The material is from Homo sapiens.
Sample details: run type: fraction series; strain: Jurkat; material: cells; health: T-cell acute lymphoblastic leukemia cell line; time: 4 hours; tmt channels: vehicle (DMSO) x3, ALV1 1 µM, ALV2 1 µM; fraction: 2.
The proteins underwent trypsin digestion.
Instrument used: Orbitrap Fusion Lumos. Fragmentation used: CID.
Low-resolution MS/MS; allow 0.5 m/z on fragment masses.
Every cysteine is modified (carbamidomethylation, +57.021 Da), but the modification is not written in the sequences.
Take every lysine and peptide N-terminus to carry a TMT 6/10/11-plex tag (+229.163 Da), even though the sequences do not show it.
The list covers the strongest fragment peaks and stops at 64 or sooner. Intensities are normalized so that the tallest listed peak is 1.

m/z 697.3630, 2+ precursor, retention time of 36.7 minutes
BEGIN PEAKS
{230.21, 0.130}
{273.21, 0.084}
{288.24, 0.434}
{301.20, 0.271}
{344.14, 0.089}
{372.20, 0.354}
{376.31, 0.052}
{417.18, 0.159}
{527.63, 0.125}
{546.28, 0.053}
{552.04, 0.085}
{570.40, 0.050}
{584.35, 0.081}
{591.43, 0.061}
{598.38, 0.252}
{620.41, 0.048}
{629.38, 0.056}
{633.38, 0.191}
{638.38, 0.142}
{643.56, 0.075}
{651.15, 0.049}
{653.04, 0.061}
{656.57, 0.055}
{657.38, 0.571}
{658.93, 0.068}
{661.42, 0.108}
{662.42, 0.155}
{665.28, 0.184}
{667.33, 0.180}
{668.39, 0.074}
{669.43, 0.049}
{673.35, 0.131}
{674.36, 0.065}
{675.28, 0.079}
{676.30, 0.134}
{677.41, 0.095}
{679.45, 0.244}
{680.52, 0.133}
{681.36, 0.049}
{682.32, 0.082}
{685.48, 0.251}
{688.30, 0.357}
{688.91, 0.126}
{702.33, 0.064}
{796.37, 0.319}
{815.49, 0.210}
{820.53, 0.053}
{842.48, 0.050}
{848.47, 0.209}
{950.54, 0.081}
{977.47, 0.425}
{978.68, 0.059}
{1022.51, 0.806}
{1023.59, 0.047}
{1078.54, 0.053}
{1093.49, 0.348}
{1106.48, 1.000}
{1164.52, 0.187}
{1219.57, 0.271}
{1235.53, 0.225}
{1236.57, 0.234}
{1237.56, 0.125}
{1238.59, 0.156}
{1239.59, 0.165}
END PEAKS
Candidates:
1) AAPESYEELR (confident, 99%)
Explained intensity: 60%
Protein match: Nucleolar protein 14 (NOP14, P78316)
Position in protein: 427-436
Protein's organism: Homo sapiens
Observed mass: 1392.711 Da
Specificity: one end was not made by the enzyme
Stretches of unproven order: P3-E4
Assignments:
BEGIN PEAKS
{230.21, 0.130} [?]
{273.21, 0.084} [a1]
{288.24, 0.434} [y2]
{301.20, 0.271} [b1]
{344.14, 0.089} [a2]
{372.20, 0.354} [b2]
{376.31, 0.052} [?]
{417.18, 0.159} [y3]
{527.63, 0.125} [?]
{546.28, 0.053} [y4]
{552.04, 0.085} [?]
{570.40, 0.050} [a4]
{584.35, 0.081} [?]
{591.43, 0.061} [?]
{598.38, 0.252} [b4]
{620.41, 0.048} [?]
{629.38, 0.056} [?]
{633.38, 0.191} [?]
{638.38, 0.142} [?]
{643.56, 0.075} [?]
{651.15, 0.049} [?]
{653.04, 0.061} [?]
{656.57, 0.055} [?]
{657.38, 0.571} [a5]
{658.93, 0.068} [?]
{661.42, 0.108} [?]
{662.42, 0.155} [?]
{665.28, 0.184} [?]
{667.33, 0.180} [b5-18]
{668.39, 0.074} [b5-18 iso1]
{669.43, 0.049} [?]
{673.35, 0.131} [?]
{674.36, 0.065} [?]
{675.28, 0.079} [?]
{676.30, 0.134} [?]
{677.41, 0.095} [?]
{679.45, 0.244} [?]
{680.52, 0.133} [?]
{681.36, 0.049} [?]
{682.32, 0.082} [?]
{685.48, 0.251} [b5]
{688.30, 0.357} [parent-18(2+)]
{688.91, 0.126} [?]
{702.33, 0.064} [?]
{796.37, 0.319} [y6]
{815.49, 0.210} [?]
{820.53, 0.053} [a6]
{842.48, 0.050} [?]
{848.47, 0.209} [b6]
{950.54, 0.081} [?]
{977.47, 0.425} [b7]
{978.68, 0.059} [?]
{1022.51, 0.806} [y8]
{1023.59, 0.047} [y8 iso1]
{1078.54, 0.053} [a8]
{1093.49, 0.348} [y9]
{1106.48, 1.000} [b8]
{1164.52, 0.187} [?]
{1219.57, 0.271} [b9]
{1235.53, 0.225} [?]
{1236.57, 0.234} [?]
{1237.56, 0.125} [?]
{1238.59, 0.156} [?]
{1239.59, 0.165} [?]
END PEAKS